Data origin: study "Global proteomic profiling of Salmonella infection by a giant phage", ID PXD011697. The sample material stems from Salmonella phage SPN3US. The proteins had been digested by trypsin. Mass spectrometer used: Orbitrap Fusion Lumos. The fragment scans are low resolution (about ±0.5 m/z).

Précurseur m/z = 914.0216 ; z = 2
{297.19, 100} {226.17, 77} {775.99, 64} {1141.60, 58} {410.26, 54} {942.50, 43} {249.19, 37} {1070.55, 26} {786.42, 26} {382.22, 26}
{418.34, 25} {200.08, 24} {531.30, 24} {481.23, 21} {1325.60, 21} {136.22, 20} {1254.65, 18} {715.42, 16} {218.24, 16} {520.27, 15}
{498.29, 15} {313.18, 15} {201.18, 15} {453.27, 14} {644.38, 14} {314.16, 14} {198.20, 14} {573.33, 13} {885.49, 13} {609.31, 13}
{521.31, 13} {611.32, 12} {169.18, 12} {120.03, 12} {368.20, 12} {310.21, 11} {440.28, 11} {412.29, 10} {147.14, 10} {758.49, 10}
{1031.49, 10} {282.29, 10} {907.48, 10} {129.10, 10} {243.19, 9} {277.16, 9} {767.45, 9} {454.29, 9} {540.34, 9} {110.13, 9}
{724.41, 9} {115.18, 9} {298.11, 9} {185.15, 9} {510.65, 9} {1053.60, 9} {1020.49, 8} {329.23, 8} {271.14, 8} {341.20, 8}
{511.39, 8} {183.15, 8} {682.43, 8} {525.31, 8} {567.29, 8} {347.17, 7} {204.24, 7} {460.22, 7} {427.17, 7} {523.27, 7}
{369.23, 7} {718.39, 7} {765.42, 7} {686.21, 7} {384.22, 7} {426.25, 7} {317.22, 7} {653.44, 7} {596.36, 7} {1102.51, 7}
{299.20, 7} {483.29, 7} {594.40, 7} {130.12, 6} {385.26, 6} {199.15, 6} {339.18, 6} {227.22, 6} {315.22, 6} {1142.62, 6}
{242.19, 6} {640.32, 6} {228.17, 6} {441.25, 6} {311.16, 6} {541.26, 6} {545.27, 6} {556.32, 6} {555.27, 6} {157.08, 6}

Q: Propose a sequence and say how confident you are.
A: YIPQAIAQGVAAIIAEAK
Reliability: 99%

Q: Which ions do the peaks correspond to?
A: 129.10 is y1-H2O, 147.14 is y1, 200.08 is y2-H2O, 218.24 is y2, 249.19 is a2, 277.16 is b2, 329.23 is y3-H2O, 347.17 is y3, 418.34 is y4, 531.30 is y5, 545.27 is a5, 555.27 is b5-H2O, 556.32 is b5-NH3, 573.33 is b5, 644.38 is y6, 686.21 is b6, 715.42 is y7, 775.99 is y16^2, 786.42 is y8, 885.49 is b8 or y9, 942.50 is y10, 1053.60 is y11-NH3, 1070.55 is y11, 1141.60 is y12, 1142.62 is y12 13C, 1254.65 is y13, 1325.60 is y14

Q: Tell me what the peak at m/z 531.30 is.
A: m/z 531.30, ion y5, the last 5 residues (IAEAK), charge 1+.

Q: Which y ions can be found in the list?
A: y1, y2, y3, y4, y5, y6, y7, y8, y10, y11, y12, y13, y14 and y16.